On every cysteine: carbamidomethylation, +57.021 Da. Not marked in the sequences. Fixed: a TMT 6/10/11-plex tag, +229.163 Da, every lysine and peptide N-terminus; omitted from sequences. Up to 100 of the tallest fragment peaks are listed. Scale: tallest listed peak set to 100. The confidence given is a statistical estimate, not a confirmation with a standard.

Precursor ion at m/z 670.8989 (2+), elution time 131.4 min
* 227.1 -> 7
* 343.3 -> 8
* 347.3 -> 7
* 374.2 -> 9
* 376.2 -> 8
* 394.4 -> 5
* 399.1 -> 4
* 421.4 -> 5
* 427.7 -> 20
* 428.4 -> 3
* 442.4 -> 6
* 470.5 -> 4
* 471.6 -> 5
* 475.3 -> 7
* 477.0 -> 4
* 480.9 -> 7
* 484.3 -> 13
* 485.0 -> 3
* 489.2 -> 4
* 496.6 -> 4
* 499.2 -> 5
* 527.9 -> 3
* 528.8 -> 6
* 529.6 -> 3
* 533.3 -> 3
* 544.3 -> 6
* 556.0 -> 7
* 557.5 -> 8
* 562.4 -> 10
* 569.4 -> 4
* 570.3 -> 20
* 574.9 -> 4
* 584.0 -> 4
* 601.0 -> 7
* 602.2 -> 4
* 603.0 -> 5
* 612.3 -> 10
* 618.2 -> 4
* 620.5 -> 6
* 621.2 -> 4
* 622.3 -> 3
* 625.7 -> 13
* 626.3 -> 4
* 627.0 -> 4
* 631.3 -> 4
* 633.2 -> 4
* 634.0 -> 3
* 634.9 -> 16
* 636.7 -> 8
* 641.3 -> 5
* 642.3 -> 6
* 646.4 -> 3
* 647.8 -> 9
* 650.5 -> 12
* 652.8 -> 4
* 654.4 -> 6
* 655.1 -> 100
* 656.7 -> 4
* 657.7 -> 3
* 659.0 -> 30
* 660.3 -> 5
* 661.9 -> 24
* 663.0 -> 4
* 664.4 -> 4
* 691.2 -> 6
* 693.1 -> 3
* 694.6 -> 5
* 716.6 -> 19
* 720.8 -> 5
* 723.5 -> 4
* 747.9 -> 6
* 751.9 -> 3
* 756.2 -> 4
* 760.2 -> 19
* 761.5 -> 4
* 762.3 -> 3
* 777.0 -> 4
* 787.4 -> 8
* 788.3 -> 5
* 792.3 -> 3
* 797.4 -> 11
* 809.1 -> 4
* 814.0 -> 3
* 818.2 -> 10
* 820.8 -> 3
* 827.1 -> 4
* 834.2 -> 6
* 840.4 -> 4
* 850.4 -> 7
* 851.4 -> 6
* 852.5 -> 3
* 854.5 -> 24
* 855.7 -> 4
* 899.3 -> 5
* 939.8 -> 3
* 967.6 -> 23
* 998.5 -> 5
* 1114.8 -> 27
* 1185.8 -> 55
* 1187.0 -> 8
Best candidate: LVGAVQGLFAH
Certainty: 0.99
Modified residues: only the fixed ones
Error: +1.3 ppm
Explained intensity: 27%
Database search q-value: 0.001
Protein: N-alpha-acetyltransferase 25 (PAPYR_5013, A0ABQ8UIZ6)
Protein positions: 1071-1081
Species: Paratrimastix pyriformis
Observed mass: 1339.783 Da
Cleavage: one end was not made by the enzyme
Fragment annotation: {"b10": 1185.8, "b9": 1114.8, "prec-H2O^2": 661.9, "b7": 854.5, "b8": 967.6, "b4": 570.3, "b6": 797.4, "y3": 374.2, "b1": 343.3, "y2": 227.1, "y5": 544.3, "b2": 442.4, "y10": 998.5, "b7+i": 855.7}

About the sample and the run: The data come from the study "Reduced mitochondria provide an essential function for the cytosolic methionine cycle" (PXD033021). Sample organism: Paratrimastix pyriformis. Sample details: material: cells; tmt channels: differential centrifugation subcellular fractions (LOPIT). The peptides result from digestion with trypsin. For these measurements the instrument was Orbitrap Fusion and fragmentation was done by CID. MS2 resolution: low (0.5 m/z tolerance).